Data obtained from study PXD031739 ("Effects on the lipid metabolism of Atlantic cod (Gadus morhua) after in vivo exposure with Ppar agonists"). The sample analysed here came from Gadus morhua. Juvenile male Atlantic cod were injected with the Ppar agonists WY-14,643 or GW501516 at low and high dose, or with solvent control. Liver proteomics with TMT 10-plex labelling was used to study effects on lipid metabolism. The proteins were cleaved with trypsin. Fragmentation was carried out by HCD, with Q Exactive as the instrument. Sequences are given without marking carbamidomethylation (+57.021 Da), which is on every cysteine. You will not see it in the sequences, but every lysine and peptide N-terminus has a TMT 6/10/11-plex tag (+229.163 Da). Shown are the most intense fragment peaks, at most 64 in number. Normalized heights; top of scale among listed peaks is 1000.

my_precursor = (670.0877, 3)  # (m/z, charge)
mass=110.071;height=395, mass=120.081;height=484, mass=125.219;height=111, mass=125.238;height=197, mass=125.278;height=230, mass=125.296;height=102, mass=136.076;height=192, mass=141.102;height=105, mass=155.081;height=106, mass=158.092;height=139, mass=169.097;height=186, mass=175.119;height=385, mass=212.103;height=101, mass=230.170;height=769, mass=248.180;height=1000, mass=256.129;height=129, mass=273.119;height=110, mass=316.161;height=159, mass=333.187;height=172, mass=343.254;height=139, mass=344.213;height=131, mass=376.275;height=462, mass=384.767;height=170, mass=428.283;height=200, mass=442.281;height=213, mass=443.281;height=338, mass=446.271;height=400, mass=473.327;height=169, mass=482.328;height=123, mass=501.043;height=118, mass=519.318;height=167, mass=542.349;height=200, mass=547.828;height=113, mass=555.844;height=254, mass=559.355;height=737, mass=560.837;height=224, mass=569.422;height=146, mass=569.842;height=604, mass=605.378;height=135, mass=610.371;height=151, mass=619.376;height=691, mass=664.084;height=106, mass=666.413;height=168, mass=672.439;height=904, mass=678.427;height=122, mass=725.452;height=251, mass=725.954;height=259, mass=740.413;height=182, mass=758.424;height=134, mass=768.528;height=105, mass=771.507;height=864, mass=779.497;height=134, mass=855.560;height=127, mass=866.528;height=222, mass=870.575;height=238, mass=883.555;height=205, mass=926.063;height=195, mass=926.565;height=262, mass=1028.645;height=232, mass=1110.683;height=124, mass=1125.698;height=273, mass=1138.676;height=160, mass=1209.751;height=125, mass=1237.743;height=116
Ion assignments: 155.081 = int. PG, 158.092 = y1-NH3, 175.119 = y1, 230.170 = intact tag, 256.129 = int. PGT, 316.161 = y3-NH3, 333.187 = y3, 343.254 = b1, 442.281 = b6 2+, 446.271 = y4, 482.328 = b2-NH3, 519.318 = b8 2+, 559.355 = y5, 560.837 = b9-H2O 2+, 569.842 = b9 2+, 610.371 = b10-H2O 2+, 619.376 = b10 2+, 664.084 = p-H2O 3+, 666.413 = b4-NH3, 672.439 = y6, 725.452 = b12 2+, 725.954 = b12 2+ M+1, 771.507 = y7, 779.497 = b5-NH3, 855.560 = a6, 866.528 = b6-NH3, 870.575 = y8, 883.555 = b6, 1028.645 = y10, 1110.683 = a9, 1125.698 = y11, 1138.676 = b9, 1209.751 = a10, 1237.743 = b10
Best candidate: LRPSISPGTVVILLTGR
Estimated confidence: 0.99
Modified residues: only the fixed ones
Error: +0.3 ppm
Explained intensity: 60%
Bond coverage: 11 of 16
Protein match: Large ribosomal subunit protein eL6 (rpl6, A0A8C4ZEL1)
Protein positions: 113-129
Precursor neutral mass: 2007.241 Da
Order not shown by the fragments: R2-S6, T15-G16